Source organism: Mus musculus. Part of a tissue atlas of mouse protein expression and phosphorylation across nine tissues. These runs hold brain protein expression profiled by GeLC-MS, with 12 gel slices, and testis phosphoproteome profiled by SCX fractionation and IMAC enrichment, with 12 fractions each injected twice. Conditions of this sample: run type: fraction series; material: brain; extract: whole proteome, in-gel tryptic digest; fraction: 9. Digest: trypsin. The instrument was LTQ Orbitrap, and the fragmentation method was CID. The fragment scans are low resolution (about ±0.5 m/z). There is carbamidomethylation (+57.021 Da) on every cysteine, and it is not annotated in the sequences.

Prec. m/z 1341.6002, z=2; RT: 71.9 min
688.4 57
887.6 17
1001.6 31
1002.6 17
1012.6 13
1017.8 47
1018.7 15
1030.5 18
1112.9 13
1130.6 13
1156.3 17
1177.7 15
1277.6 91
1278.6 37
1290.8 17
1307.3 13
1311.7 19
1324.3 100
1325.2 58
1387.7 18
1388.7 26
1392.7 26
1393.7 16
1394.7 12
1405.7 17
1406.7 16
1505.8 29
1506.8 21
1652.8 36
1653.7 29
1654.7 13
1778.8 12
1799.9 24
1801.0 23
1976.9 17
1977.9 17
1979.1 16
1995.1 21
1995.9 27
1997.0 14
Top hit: EIENYPHFFLDFENAQPTEGER - fairly high, 90%
Modified residues: none; Formula: C121H168N30O40; Explained intensity: 70%; Backbone bonds with an ion: 11 of 21; From protein: CYFIP-related Rac1 interactor A (Cyria, Q8BHZ0); Protein positions: 11-32; Observed mass: 2681.186 Da; Order not fixed by the main ion series: E1-E3, N4-Y5, P6-H7, A15-Q16, P17-R22
Ions assigned: y6 (688.4) | y8 (887.6) | y9 (1001.6) | y10 (1130.6) | y11 (1277.6) | y12 (1392.7) | y13 (1505.8) | y14 (1652.8) | y15 (1799.9) | y17(2+) (1017.8) | y19(2+) (1156.3) | b8 (1030.5) | b9 (1177.7) | b10 (1290.8) | b11 (1405.7) | b16 (1995.1) | b8-18 (1012.6) | b11-18 (1387.7) | b11-17 (1388.7) | b14-17 (1778.8) | b16-18 (1976.9) | y11 iso1 (1278.6) | y12 iso1 (1393.7) | b11 iso1 (1406.7) | y13 iso1 (1506.8) | y14 iso1 (1653.7) | y15 iso1 (1801.0) | b16 iso1 (1995.9)